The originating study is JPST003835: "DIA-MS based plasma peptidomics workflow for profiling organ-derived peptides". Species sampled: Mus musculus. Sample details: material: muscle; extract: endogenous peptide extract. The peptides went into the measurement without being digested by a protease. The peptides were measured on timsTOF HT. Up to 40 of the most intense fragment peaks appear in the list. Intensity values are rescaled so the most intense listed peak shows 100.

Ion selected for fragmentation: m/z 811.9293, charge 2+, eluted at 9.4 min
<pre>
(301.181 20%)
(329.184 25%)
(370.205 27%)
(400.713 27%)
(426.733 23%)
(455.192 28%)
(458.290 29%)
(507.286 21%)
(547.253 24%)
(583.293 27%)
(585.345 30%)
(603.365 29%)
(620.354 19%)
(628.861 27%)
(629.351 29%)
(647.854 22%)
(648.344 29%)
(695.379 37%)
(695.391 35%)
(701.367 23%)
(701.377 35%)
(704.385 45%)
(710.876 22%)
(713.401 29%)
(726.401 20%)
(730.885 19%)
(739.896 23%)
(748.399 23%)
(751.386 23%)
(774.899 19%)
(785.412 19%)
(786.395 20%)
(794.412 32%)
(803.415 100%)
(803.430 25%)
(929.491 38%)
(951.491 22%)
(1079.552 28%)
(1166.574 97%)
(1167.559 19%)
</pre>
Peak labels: y6 695.379, y9 951.491, y10 1079.552, y11 1166.574, y12 2+ 647.854, y13 2+ 704.385, b3 329.184, b8 2+ 400.713, b11 2+ 585.345, b12 2+ 628.861, b13-H2O 2+ 701.377, a3 301.181, precursor-NH3 2+ 803.415
Hits:
1. SQLKSQGAQLKSYGQ	0.99
Mods: none
Monoisotopic mass: 1621.8424 Da
Bond coverage: 9 of 14
Precursor neutral mass: 1621.844 Da
Residues whose order the peaks leave open: S1-Q2, G7-A8, L10-K11, Y13-Q15